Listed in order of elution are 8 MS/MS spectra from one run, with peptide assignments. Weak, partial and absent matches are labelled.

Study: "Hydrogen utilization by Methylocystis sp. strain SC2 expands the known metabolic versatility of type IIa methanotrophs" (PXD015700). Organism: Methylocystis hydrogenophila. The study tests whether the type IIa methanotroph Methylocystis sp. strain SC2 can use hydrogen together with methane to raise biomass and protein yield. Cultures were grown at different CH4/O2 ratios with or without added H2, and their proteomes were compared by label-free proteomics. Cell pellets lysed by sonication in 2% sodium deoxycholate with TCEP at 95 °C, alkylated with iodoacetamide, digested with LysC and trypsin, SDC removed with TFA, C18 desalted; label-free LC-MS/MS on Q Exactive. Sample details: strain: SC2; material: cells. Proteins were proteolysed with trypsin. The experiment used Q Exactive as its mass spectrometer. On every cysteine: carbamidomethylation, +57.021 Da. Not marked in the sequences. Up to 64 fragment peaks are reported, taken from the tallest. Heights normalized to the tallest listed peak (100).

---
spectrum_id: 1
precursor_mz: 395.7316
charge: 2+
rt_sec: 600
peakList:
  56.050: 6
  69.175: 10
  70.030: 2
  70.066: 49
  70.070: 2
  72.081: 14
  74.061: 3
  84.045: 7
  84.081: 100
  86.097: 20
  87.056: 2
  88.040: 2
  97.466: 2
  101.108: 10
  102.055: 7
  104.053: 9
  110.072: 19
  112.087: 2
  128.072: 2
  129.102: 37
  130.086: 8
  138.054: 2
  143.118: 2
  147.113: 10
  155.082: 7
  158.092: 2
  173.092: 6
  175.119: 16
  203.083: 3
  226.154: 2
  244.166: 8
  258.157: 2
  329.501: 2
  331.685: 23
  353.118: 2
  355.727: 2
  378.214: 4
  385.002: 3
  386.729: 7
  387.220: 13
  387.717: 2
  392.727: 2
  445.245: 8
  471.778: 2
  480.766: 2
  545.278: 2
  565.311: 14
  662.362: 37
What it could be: none found

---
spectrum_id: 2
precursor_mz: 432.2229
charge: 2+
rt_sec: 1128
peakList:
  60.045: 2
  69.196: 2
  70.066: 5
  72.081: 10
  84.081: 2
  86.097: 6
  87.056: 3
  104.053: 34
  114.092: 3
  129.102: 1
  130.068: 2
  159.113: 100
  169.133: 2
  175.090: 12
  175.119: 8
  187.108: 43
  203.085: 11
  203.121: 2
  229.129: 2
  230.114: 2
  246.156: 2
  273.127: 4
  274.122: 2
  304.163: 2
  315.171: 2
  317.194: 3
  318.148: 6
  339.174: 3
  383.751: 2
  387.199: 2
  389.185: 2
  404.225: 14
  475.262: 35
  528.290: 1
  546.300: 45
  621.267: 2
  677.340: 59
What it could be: no confident match

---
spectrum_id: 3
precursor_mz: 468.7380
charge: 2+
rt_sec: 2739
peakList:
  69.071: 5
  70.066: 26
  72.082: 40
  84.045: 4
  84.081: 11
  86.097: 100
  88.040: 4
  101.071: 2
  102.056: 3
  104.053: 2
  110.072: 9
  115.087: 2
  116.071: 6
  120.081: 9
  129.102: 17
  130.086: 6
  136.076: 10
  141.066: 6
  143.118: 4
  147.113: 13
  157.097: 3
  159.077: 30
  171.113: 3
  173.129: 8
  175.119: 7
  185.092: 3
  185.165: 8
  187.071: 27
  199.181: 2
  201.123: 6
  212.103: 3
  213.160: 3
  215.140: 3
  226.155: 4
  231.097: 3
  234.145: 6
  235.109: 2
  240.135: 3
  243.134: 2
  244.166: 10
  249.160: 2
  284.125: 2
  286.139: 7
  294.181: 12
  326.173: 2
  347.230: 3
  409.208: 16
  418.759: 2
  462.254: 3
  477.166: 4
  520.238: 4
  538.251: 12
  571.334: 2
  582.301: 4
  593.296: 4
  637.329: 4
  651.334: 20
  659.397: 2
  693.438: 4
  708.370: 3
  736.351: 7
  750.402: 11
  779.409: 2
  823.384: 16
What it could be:
1. LDAVDEFK	0.90
Stretches of unproven order: D2-V4, D5-E6
Peaks accounted for: 72.082 Imm-V, 84.045 Imm-E-H2O, 84.081 Imm-K-NH3, 86.097 Imm-L/I, 88.040 Imm-D, 102.056 Imm-E, 120.081 Imm-F, 129.102 y1-H2O, 130.086 y1-NH3, 147.113 y1, 201.123 a2, 286.139 internal DAV, 294.181 y2, 520.238 y4-H2O, 538.251 y4, 823.384 y7

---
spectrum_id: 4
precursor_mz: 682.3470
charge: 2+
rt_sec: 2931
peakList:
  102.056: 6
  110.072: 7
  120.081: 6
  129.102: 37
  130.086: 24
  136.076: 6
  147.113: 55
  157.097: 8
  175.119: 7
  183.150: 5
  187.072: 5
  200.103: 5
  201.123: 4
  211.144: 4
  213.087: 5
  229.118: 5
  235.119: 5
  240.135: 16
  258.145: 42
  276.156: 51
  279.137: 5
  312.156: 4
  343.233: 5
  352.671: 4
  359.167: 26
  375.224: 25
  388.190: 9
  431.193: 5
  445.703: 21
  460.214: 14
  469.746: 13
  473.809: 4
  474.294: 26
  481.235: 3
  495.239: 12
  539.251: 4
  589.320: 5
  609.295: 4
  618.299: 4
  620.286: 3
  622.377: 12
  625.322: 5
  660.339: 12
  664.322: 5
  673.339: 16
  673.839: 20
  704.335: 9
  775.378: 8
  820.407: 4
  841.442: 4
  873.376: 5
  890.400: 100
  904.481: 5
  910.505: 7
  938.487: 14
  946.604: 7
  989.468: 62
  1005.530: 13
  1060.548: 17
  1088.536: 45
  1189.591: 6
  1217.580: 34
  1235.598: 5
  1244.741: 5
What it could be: none found

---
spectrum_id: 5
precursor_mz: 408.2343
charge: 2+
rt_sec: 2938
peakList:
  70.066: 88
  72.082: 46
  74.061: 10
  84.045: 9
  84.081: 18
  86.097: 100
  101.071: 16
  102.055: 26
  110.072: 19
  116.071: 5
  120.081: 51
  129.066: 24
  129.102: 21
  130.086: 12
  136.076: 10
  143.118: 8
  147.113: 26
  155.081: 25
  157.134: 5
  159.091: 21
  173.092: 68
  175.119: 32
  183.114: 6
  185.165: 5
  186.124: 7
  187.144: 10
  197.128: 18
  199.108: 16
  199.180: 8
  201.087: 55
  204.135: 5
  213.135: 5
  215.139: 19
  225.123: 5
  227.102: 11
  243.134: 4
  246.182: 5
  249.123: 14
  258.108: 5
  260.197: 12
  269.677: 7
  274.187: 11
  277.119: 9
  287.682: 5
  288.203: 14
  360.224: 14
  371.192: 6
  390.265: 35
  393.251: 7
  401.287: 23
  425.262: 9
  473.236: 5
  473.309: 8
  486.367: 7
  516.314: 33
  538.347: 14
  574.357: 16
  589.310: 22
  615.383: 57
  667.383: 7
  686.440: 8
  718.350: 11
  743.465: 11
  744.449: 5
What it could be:
1. AEGLGQIK	0.35
Peaks accounted for: 84.045 Imm-E-H2O, 84.081 Imm-K-NH3, 86.097 Imm-L/I, 101.071 Imm-Q, 102.055 Imm-E, 129.102 y1-H2O, 130.086 y1-NH3, 147.113 y1, 173.092 a2, 201.087 b2, 258.108 b3, 260.197 y2, 371.192 b4, 615.383 y6

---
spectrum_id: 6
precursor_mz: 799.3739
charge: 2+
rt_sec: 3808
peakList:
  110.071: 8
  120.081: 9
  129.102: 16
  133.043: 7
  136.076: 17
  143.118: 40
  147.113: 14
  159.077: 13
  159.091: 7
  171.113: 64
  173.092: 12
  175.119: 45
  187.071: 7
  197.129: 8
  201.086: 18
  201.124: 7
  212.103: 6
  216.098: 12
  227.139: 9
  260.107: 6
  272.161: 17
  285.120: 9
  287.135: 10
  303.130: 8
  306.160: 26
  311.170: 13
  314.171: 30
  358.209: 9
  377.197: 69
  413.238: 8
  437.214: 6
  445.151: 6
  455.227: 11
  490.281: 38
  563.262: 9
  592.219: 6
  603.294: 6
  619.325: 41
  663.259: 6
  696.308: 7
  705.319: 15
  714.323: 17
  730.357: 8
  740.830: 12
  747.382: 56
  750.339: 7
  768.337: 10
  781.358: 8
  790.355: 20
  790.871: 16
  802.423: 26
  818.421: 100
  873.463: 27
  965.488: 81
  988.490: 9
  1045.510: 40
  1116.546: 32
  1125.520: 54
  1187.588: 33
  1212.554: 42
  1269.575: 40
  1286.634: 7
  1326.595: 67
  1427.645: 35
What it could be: no reliable match

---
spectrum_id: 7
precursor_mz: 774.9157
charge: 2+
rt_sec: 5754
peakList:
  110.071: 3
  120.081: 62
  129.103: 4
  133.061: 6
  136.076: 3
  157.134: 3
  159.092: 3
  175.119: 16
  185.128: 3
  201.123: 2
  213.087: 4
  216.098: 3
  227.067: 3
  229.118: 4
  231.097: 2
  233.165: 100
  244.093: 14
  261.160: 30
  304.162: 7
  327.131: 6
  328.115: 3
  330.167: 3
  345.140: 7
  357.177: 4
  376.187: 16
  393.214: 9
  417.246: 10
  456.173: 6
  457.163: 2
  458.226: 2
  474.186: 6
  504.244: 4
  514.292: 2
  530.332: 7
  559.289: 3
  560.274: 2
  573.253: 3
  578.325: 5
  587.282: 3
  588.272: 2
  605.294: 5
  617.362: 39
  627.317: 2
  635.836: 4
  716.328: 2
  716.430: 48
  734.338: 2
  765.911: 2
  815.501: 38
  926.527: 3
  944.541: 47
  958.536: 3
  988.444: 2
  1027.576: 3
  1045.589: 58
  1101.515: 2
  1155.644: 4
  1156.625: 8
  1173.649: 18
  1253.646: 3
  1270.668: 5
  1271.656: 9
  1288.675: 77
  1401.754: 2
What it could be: unidentified

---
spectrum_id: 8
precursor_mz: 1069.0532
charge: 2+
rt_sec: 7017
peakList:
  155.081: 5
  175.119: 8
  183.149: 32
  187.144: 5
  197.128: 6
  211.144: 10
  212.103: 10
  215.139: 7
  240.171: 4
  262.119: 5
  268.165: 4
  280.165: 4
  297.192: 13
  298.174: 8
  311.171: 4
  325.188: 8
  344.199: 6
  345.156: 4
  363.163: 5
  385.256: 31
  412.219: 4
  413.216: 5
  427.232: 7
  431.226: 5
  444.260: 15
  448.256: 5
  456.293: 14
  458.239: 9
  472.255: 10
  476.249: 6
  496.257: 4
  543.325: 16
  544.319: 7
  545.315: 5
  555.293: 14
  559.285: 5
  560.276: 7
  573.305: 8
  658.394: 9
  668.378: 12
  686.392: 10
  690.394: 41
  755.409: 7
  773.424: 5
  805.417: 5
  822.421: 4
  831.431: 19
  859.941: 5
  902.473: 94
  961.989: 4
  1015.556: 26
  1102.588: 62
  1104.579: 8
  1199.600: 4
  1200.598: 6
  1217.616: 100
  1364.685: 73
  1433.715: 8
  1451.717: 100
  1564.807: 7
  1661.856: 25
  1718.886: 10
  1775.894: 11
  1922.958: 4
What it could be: no confident match